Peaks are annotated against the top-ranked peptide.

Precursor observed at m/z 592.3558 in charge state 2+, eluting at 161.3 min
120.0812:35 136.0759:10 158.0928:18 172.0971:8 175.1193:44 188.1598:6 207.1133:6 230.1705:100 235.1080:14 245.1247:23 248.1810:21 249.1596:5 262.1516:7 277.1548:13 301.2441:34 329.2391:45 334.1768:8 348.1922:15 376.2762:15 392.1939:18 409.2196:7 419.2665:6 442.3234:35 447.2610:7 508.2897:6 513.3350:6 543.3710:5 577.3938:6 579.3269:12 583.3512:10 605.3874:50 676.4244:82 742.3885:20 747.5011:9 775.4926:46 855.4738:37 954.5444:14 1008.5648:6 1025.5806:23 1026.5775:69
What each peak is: 175.1193 [y1 +R], 262.1516 [y2 +S], 409.2196 [y3 +F], 508.2897 [y4 +V], 579.3269 [y5 +A], 742.3885 [y6 +Y], 855.4738 [y7 +L], 329.2391 [b1 +[TMT6plex]-V], 442.3234 [b2 +L], 605.3874 [b3 +Y], 676.4244 [b4 +A], 775.4926 [b5 +V], 158.0928 [y1-NH3], 245.1247 [y2-NH3], 392.1939 [y3-NH3], 301.2441 [a1], 577.3938 [a3], 747.5011 [a5], 583.3512 [parent-H2O++], 207.1133 [internal-YA-CO], 235.1080 [internal-YA], 249.1596 [internal-LY-CO], 277.1548 [internal-LY], 334.1768 [internal-YAV], 348.1922 [internal-LYA], 447.2610 [internal-LYAV], 120.0812 [imm. F], 136.0759 [imm. Y], 230.1705 [cleaved tag]
Proposed sequence: [TMT6plex]-VLYAVFSR
Confidence: 0.99
Modified residues: a TMT 6/10/11-plex tag on the N-terminus
Elemental formula: C54[13C]4H91N12[15N]O13
Bond coverage: 7 of 7
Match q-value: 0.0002
From protein: Plexin-B2 (PLXNB2, O15031)
Taxon: Homo sapiens
Order not shown by the fragments: none

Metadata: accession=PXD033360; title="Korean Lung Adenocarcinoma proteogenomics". Sample organism: Homo sapiens. The sample: material: lung tissue; clinical group: never-smoker lung adenocarcinoma without EGFR or ALK alteration; extract: tryptic peptides, high-pH reversed-phase fraction, global proteome; fraction: 9. The sample was digested using trypsin. Instrument and fragmentation method: Q Exactive, HCD.